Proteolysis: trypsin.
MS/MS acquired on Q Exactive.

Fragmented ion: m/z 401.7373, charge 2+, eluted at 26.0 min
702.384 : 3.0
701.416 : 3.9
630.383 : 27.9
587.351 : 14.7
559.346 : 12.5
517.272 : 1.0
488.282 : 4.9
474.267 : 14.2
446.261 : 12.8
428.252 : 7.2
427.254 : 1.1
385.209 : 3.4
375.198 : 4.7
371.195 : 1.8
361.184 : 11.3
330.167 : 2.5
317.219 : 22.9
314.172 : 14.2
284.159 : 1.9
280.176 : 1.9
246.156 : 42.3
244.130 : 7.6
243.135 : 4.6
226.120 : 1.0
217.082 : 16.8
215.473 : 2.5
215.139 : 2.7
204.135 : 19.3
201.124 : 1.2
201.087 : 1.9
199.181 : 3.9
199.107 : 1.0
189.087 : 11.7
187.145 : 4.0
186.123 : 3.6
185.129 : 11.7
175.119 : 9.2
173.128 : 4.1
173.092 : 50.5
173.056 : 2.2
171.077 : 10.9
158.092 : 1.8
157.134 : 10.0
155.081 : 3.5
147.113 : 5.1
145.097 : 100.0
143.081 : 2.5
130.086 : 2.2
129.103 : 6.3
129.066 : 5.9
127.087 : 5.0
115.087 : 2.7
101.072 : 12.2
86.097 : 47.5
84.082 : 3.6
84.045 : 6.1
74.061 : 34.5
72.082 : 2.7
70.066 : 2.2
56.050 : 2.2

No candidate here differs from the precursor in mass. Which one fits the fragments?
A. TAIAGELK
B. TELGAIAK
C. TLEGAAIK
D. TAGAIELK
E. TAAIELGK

E, that is, TAAIELGK.

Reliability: confident
Interpreted peaks:
a1	74.061
Imm-E-H2O	84.045
Imm-K-NH3	84.082
Imm-L/I	86.097
int AA-CO	115.087
y1-H2O	129.103
y1-NH3	130.086
int AA	143.081
a2	145.097
y1	147.113
b2-H2O	155.081
int AI-CO	157.134
b2	173.092
int AI	185.129
y2-H2O	186.123
y2	204.135
int IE-CO	215.139
b3-H2O	226.120
int IE	243.135
b3	244.130
y5(2+)	280.176
int AIE	314.172
y3	317.219
int AAIE	385.209
int AIEL	427.254
y4-H2O	428.252
y4	446.261
y5	559.346
y6	630.383
y7	701.416
Apparently also in the isolation window: TDIIDAR, 2+, precursor 402.22. Ions: y1 175.119, b2 217.082, y2 246.156, b3 330.167, y3 361.184, y4 474.267, y5 587.351, y6 702.384